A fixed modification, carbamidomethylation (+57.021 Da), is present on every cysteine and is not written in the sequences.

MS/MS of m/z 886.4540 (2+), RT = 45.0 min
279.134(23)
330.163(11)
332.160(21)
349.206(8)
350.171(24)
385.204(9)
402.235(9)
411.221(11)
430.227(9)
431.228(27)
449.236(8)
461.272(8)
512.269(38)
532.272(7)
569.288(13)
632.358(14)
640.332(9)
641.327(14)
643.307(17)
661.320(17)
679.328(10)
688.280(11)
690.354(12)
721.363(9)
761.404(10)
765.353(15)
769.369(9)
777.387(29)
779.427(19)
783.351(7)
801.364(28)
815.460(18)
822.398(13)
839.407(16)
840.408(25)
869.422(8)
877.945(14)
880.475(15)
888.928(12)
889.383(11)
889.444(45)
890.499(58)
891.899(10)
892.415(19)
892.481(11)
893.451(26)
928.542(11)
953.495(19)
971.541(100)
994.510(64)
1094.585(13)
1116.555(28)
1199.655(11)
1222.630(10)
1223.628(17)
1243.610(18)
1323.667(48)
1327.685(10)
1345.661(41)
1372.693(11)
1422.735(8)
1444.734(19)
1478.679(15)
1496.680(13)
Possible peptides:
1. ITNDEDLPIEGDTIVK, probability 0.90
Modifications: none
Elemental formula: C76H126N18O30
Explained intensity: 16%
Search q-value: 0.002
Ions assigned: {"y6": 632.358, "b6": 688.280, "y7": 761.404, "b7-H2O": 783.351, "b7": 801.364, "p-NH3^2+": 877.945, "y9": 971.541, "y11": 1199.655}

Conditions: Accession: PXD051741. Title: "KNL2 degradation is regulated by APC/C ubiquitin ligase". Sample source (organism): Arabidopsis thaliana. Conditions of this sample: extract: IgG bead affinity purification, in-gel tryptic digest. Digestion was done with trypsin. Instrument used: maXis.